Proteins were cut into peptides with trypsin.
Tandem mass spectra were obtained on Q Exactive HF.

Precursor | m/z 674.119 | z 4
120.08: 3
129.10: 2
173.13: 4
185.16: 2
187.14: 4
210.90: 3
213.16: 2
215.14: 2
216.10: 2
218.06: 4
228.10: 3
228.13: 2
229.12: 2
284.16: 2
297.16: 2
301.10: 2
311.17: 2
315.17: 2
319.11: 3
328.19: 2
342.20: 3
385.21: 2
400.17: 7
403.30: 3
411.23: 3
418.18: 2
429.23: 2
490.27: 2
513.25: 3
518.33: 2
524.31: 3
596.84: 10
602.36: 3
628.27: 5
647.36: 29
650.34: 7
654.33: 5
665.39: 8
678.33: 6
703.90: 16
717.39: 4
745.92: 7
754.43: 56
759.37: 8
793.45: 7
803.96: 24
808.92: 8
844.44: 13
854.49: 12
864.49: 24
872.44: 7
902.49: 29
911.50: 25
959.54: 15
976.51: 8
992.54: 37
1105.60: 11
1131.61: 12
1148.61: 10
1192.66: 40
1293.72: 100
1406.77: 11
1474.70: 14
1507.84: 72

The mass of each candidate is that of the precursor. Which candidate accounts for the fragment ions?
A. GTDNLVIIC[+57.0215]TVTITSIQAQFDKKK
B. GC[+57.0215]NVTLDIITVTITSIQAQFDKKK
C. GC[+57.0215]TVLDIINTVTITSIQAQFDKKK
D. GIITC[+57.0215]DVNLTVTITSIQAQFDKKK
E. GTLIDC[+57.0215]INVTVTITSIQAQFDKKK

C, sequence GC[+57.0215]TVLDIINTVTITSIQAQFDKKK. Matched b and y ions: 16 for A, 17 for B, 22 for C, 17 for D and 16 for E.

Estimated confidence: 99%
Ions assigned: 1293.72 -> y11+, 1507.84 -> y13+, 754.43 -> y13++, 1192.66 -> y10+, 992.54 -> y8+, 647.36 -> y11++, 902.49 -> y16-H2O++, 911.50 -> y16++, 803.96 -> y14++, 864.49 -> y7+, 703.90 -> y12++, 959.54 -> y17-NH3++, 854.49 -> y15++, 1406.77 -> y12+, 596.84 -> y10++, 759.37 -> b7+, 665.39 -> y5+, 745.92 -> y13-NH3++, 793.45 -> y6+, 872.44 -> b8+, 628.27 -> b6-H2O+, 218.06 -> b2+, 187.14 -> internal TI-CO, 403.30 -> y3+, 319.11 -> b3+, 342.20 -> internal LDI, 513.25 -> b5-H2O+, 120.08 -> imm(F), 518.33 -> y4+, 315.17 -> internal NTV, 328.19 -> internal VLD, 229.12 -> internal LD, 185.16 -> internal VL-CO, 429.23 -> internal TVLD, 301.10 -> b3-H2O+, 129.10 -> y1-H2O+, 216.10 -> internal NT, 228.13 -> internal IN, 215.14 -> internal TI, 213.16 -> internal VL, 418.18 -> b4+, 297.16 -> internal NTV-H2O